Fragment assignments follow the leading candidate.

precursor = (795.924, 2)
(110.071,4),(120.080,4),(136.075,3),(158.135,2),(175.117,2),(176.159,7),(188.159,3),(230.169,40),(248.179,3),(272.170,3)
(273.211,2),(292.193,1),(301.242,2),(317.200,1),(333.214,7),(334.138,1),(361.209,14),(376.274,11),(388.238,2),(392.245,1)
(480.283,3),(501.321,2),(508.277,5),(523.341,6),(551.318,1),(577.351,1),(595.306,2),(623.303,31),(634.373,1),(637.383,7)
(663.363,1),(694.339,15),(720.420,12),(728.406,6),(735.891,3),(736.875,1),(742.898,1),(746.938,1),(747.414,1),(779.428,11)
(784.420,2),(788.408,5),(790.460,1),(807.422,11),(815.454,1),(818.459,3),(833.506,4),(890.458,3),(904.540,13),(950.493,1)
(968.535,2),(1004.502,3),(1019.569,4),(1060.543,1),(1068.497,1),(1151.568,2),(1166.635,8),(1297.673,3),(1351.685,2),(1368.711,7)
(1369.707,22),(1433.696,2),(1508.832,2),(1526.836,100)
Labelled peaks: 376.274 [y1]; 523.341 [y2]; 637.383 [y3]; 784.420 [y4]; 968.535 [y6]; 361.209 [b1]; 508.277 [b2]; 623.303 [b3]; 694.339 [b4]; 807.422 [b5]; 1068.497 [b7]; 720.420 [y4-64]; 833.506 [y5-64]; 904.540 [y6-64]; 1019.569 [y7-64]; 1166.635 [y8-64]; 890.458 [b6-64]; 1004.502 [b7-64]; 1151.568 [b8-64]; 333.214 [a1]; 480.283 [a2]; 595.306 [a3]; 779.428 [a5]; 334.138 [internal-FDA]; 120.080 [immonium F]; 230.169 [whole tag]
Likeliest peptide: [+229.1629]-MFDAIM[+15.9949]NFK[+229.1629]
ID confidence: 99%
Formula: C67[13C]8H117N13[15N]2O18S2
Explained intensity: 52%
Backbone bonds with an ion: 8 of 8
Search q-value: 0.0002
Organism: Nematostella vectensis
Order taken from the database: none

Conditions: organism=Nematostella vectensis. Sample conditions: material: decellularized mesoglea (extracellular matrix). Protein cleavage by trypsin. Instrument: Q Exactive.